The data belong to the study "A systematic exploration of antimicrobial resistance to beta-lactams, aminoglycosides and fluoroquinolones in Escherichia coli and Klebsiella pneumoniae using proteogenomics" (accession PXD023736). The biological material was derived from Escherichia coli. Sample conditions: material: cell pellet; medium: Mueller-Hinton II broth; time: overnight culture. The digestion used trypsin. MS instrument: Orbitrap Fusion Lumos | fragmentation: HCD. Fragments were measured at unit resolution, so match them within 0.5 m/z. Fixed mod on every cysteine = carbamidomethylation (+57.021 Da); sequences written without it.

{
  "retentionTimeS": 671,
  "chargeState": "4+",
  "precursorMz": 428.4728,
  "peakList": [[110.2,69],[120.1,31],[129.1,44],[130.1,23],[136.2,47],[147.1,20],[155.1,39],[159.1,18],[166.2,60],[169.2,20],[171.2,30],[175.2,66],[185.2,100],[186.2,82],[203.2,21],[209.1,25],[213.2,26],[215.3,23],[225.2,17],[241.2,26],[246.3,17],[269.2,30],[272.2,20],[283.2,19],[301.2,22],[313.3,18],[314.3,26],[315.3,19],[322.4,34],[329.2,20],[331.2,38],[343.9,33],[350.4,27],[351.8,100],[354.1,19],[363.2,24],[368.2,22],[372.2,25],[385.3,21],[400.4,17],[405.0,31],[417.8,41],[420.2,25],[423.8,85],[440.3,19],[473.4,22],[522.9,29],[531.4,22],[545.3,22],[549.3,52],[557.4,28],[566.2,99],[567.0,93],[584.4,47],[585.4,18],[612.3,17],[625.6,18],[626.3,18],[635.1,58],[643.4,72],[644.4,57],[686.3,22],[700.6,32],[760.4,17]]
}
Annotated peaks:
175.2 → y1+ +R
331.2 → y2+ +R
351.8 → y6++
473.4 → y8++ +QD
522.9 → y9++ +V
566.2 → y10++ +S
635.1 → y11++ +H
700.6 → y12++ +M
213.2 → b2+ +LV
185.2 → a2+
110.2 → imm. H
Proposed peptide: LVVMHSVQDGQADRR
Estimated probability: 99%
Could also be: nothing close
Molecular formula: C70H119N25O23S; Mass error: -0.6 ppm; Intensity explained: 28%; Bonds covered: 9 of 14; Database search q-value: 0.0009; Observed mass: 1709.862 Da; Order taken from the database: L1-V2, Q8-D9, G10-D13